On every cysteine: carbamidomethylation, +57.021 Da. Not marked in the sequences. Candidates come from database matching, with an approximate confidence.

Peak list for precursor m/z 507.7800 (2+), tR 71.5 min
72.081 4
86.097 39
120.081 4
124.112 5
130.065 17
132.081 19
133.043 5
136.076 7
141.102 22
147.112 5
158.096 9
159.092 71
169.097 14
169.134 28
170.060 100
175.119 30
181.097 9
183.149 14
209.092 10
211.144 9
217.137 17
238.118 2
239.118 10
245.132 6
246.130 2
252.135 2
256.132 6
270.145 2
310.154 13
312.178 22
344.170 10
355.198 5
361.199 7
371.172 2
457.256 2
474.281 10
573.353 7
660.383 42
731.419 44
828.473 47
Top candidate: WPASVLWR
Est. probability: 0.99
Modified residues: none; Molecular formula: C50H71N13O10; Theoretical neutral mass: 1013.5447 Da; Precursor error: +0.7 ppm; Bond coverage: 7 of 7; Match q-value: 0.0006; Protein match: Cytochrome c oxidase subunit I (HYPDE_23698, N0B8P8); Position in protein: 27-34; Precursor neutral mass: 1013.545 Da; Residues whose order the peaks leave open: none
Fragment assignments: 175.119 y1; 361.199 y2; 474.281 y3; 573.353 y4; 660.383 y5; 731.419 y6; 828.473 y7; 344.170 y2-NH3; 457.256 y3-NH3; 141.102 int(PA-CO); 169.097 int(PA); 238.118 int(PAS-H2O); 256.132 int(PAS); 355.198 int(PASV); 72.081 imm. V; 86.097 imm. L/I; 159.092 imm. W

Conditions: Species sampled: Hyphomicrobium sp. MC8b. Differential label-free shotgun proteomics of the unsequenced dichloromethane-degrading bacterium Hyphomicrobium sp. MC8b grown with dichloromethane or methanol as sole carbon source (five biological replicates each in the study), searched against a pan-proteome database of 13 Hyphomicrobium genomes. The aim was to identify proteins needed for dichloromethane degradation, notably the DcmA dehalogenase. The sample: strain: MC8b; material: cells; medium: mineral minimal medium; time: exponential phase; genome: PRJEB40967. Protease used: trypsin. The experiment used Q Exactive HF as its mass spectrometer.